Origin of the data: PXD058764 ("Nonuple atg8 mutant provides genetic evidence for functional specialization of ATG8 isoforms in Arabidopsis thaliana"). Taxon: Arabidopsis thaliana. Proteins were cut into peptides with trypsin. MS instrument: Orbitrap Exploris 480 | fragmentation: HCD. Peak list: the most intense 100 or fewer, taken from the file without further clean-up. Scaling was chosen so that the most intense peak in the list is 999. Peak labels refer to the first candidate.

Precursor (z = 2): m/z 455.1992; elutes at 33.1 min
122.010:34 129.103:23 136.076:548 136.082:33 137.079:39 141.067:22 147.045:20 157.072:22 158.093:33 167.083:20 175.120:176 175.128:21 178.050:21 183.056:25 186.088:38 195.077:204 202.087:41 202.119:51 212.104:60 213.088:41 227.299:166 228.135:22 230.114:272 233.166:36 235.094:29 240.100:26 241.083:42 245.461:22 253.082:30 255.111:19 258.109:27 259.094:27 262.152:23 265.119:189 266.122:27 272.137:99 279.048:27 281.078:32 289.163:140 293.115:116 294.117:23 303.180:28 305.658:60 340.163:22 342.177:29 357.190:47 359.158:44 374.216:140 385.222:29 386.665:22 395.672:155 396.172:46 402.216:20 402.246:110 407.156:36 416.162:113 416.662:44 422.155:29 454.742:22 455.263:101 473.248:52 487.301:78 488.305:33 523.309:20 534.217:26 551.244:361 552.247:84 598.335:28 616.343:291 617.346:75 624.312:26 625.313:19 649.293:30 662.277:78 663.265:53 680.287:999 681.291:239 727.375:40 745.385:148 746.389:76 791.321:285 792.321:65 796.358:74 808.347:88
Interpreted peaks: 175.120 = y1 +R, 289.163 = y2 +N, 402.246 = y3 +I, 551.244 = y4 +C(+45.99), 680.287 = y5 +E, 808.347 = y6 +Q, 230.114 = b2 +TQ, 359.158 = b3 +E, 158.093 = y1-NH3, 272.137 = y2-NH3, 385.222 = y3-NH3, 534.217 = y4-NH3, 662.277 = y5-H2O, 663.265 = y5-NH3, 791.321 = y6-NH3, 395.672 = y6-H2O++, 212.104 = b2-H2O, 213.088 = b2-NH3, 202.119 = a2, 228.135 = internal IN, 240.100 = internal QE-H2O, 258.109 = internal QE, 279.048 = internal EC(+45.99), 396.172 = y6-H2O++ M+1, 552.247 = y4 M+1, 681.291 = y5 M+1, 792.321 = y6-NH3 M+1
First choice: TQEC(+45.99)INR (secure, 99%)
Mass error: -0.6 ppm | Explained intensity: 50% | Backbone bonds with an ion: 6 of 6 | Measured neutral mass: 908.384 Da